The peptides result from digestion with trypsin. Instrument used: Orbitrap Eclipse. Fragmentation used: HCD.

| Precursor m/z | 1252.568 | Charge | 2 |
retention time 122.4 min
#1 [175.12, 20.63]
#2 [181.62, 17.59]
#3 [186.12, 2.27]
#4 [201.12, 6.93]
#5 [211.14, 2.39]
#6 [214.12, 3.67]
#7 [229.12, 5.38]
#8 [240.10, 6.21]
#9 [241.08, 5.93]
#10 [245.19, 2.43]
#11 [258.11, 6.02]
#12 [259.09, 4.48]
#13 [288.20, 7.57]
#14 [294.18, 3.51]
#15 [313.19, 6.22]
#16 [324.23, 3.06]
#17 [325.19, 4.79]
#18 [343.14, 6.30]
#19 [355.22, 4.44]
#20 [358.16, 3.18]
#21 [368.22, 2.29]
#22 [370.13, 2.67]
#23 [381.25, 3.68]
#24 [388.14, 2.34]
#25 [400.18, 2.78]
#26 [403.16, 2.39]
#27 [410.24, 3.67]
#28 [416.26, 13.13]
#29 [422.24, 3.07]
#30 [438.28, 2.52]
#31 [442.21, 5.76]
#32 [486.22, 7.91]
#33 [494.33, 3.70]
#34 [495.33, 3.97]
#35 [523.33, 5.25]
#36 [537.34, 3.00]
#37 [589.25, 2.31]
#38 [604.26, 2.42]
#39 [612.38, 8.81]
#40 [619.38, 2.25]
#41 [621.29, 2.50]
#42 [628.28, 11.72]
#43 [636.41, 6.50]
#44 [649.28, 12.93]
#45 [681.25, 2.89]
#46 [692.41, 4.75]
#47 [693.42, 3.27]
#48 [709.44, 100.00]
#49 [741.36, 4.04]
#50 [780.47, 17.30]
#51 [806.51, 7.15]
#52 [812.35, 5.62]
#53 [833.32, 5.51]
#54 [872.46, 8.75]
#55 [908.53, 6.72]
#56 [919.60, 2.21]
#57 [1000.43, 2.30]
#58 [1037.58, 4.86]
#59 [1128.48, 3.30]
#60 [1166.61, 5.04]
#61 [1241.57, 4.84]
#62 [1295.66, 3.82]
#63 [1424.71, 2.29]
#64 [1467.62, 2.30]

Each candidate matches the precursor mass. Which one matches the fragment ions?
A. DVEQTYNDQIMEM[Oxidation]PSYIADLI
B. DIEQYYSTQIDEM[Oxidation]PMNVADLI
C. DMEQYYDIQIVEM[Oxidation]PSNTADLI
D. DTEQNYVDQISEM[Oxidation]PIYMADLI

Chosen: B (DIEQYYSTQIDEM[Oxidation]PMNVADLI). b and y ions matched: 1 for A, 10 for B, 1 for C and 1 for D.

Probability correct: 0.98
Interpreted peaks: 245.19 -> y2+, 872.46 -> y8+, 229.12 -> b2+, 358.16 -> b3+, 486.22 -> b4+, 649.28 -> b5+, 812.35 -> b6+, 1000.43 -> b8+, 1128.48 -> b9+, 1241.57 -> b10+, 1467.62 -> b12-H2O+, 201.12 -> a2+, 621.29 -> a5+